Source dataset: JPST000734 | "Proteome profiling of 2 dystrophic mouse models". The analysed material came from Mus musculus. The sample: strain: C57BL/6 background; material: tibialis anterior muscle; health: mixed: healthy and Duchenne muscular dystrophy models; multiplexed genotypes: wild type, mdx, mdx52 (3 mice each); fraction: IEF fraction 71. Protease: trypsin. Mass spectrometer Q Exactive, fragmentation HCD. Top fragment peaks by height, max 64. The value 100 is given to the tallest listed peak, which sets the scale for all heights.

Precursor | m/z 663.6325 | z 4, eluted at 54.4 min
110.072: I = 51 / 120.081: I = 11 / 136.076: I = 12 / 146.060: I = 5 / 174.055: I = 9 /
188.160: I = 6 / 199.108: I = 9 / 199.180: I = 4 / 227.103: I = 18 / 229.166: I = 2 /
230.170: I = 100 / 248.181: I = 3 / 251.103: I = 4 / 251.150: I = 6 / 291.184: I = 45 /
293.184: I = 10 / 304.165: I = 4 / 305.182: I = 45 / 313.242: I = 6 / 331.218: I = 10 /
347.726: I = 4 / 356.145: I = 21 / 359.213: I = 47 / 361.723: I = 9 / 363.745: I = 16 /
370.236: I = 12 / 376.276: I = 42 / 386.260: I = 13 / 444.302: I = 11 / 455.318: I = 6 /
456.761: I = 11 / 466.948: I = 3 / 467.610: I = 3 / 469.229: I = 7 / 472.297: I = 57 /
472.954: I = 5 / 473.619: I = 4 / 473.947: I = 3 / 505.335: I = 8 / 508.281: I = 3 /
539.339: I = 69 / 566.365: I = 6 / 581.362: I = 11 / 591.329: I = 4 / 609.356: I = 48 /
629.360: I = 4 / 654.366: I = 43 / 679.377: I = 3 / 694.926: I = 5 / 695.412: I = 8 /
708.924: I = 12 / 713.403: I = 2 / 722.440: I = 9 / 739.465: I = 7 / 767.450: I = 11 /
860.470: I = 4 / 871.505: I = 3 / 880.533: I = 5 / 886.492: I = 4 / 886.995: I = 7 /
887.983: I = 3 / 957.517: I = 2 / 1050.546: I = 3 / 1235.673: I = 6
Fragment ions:
230.170,intact tag
539.339,y2
472.297,b2
110.072,imm. H
609.356,b3
359.213,b1
305.182,b3++
654.366,y3
376.276,y1
356.145,internal PEE
227.103,internal PE
136.076,imm. Y
708.924,b7++
444.302,a2
456.761,b5++
581.362,a3
120.081,imm. F
767.450,y4
331.218,a1
722.440,b4
199.108,internal PE-CO
361.723,b4++
695.412,internal W[+3.9949]FK[+229.1629]
505.335,internal FK[+229.1629]
469.229,internal PEEL
886.995,b10++ 13C
251.150,internal IH
455.318,internal K[+229.1629]P
1235.673,y8
472.954,b7+++
880.533,y5
591.329,b10+++
304.165,internal LW[+3.9949]
886.492,b10++
713.403,internal K[+229.1629]PEE
Possible identities:
#1 [+229.1629]-EIHLW[+3.9949]FK[+229.1629]PEELIDYK[+229.1629] 90%
Molecular formula: C118[13C]12H198N23[15N]3O32 | Calculated monoisotopic mass: 2650.4979 Da | Error: +1.1 ppm | Share of listed intensity explained: 79% | Measured neutral mass: 2650.501 Da | Order not shown by the fragments: F6-K7, P8-E10